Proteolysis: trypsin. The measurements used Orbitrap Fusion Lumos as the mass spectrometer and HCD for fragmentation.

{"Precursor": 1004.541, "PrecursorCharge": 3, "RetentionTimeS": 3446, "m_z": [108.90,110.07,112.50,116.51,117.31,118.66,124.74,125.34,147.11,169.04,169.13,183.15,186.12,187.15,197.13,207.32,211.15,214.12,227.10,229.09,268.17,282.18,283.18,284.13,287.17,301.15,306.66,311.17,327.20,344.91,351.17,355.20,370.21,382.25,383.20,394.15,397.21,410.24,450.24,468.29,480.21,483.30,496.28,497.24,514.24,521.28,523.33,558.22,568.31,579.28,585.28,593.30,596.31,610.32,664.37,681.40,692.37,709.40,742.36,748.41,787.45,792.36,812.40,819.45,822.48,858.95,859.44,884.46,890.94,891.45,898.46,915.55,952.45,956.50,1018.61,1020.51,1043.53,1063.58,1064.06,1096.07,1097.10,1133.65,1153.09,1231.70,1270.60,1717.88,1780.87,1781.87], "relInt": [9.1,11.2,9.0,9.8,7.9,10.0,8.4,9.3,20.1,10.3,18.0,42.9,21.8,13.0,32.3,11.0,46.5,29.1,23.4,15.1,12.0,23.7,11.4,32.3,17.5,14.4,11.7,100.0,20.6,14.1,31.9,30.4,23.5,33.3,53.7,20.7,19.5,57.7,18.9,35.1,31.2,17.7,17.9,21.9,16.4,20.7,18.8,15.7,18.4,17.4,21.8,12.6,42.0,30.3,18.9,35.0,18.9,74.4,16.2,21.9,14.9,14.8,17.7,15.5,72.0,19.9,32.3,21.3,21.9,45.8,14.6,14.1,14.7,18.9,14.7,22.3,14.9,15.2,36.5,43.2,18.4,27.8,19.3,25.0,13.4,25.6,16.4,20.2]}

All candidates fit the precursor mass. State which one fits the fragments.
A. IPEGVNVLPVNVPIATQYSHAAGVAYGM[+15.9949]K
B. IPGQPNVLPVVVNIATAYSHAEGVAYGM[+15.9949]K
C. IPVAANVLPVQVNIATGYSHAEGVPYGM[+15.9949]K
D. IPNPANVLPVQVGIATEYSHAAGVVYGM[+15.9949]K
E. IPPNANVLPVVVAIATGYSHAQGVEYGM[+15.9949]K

A, i.e. IPEGVNVLPVNVPIATQYSHAAGVAYGM[+15.9949]K.

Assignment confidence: secure, 98%
Ion assignments: H immonium = 110.07, y1+ = 147.11, a2+ = 183.15, b2+ = 211.15, int PIA = 282.18, int PEG = 284.13, y3-CH4SO+ = 287.17, int ATQ = 301.15, int PVN = 311.17, int NVL = 327.20, y3+ = 351.17, int GVNV = 370.21, int PEGV = 383.20, b4+ = 397.21, int PVNV = 410.24, y4-CH4SO+ = 450.24, a5+ = 468.29, int TQYS = 480.21, b5+ = 496.28, int PEGVN = 497.24, y4+ = 514.24, y5-CH4SO+ = 521.28, y5+ = 585.28, b6-NH3+ = 593.30, int PEGVNV = 596.31, b6+ = 610.32, a7+ = 681.40, b7-NH3+ = 692.37, b7+ = 709.40, y8-CH4SO+ = 748.41, y8+ = 812.40, y9-CH4SO+ = 819.45, b8+ = 822.48, y17-CH4SO++ = 858.95, y17-CH4SO++ isotope = 859.44, y17++ = 890.94, y10-CH4SO+ = 956.50, b10+ = 1018.61, y10+ = 1020.51, y11-CH4SO+ = 1043.53, b12+ = 1231.70, y12+ = 1270.60, y17+ = 1780.87, y17+ isotope = 1781.87